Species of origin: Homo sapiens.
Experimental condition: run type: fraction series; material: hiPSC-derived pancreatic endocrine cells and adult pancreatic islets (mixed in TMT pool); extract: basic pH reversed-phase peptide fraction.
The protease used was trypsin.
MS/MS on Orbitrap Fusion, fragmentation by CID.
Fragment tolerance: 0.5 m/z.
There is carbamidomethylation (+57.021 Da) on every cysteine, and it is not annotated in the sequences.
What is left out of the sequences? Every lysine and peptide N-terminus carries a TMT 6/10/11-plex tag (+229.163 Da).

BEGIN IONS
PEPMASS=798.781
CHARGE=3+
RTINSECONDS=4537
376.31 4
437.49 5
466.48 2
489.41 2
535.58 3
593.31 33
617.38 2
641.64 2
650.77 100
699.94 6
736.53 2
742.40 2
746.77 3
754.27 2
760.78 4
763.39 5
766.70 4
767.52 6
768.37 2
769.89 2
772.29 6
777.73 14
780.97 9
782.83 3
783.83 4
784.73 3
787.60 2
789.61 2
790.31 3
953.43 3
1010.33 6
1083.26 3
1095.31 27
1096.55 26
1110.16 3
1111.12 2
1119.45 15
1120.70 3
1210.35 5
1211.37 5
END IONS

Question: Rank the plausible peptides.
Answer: GAASKPVDDPSMYQLK
Probability correct: 0.99
Also possible: none

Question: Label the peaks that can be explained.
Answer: [(376.31, "y1"), (489.41, "y2"), (593.31, "b8^2"), (617.38, "y3"), (650.77, "b9^2"), (742.40, "b11^2"), (763.39, "y4-NH3"), (1095.31, "y7")]

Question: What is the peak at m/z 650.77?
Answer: You are looking at b9^2 at m/z 650.77, which corresponds to the first 9 residues (GAASKPVDD), charge 2+.

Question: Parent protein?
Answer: Talin-2 (TLN2, Q9Y4G6), residues 2101 to 2116.